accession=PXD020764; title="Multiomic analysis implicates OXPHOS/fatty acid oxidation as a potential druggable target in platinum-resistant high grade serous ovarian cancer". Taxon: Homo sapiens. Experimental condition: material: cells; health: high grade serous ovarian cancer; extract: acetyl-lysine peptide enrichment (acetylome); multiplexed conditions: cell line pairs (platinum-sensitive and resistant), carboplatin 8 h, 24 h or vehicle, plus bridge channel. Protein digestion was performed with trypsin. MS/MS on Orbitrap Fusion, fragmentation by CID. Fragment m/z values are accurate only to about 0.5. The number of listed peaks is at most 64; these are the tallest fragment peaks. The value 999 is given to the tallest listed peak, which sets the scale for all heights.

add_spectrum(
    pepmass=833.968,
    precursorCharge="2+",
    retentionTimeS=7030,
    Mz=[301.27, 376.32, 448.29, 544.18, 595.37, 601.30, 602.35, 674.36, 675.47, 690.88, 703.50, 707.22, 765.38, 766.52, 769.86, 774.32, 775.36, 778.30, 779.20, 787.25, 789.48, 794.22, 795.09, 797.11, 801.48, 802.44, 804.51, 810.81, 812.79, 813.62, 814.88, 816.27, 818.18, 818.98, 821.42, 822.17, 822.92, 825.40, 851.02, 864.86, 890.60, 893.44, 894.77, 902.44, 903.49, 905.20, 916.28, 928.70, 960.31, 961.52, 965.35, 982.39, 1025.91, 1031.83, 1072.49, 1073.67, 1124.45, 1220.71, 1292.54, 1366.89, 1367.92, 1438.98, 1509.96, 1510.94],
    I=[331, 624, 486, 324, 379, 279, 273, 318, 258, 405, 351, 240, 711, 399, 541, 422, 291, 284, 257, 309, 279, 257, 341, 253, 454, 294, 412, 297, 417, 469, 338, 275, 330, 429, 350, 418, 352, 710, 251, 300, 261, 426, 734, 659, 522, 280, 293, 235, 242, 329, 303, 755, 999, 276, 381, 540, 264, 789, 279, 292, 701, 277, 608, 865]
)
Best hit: (+229.16)-AFFK(+42.01)GAWSNVLR
How sure: secure
Calculated monoisotopic mass: 1665.9194 Da; Share of listed intensity explained: 17%; Bond coverage: 5 of 11; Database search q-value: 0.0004; Precursor neutral mass: 1665.921 Da; Order not shown by the fragments: G5-A6, W7-R12
Assignments: 774.32 [y6], 902.44 [y8], 1072.49 [y9], 301.27 [b1], 448.29 [b2], 595.37 [b3], 765.38 [b4], 893.44 [b6], 601.30 [y10-H2O++], 766.52 [b4 isotope]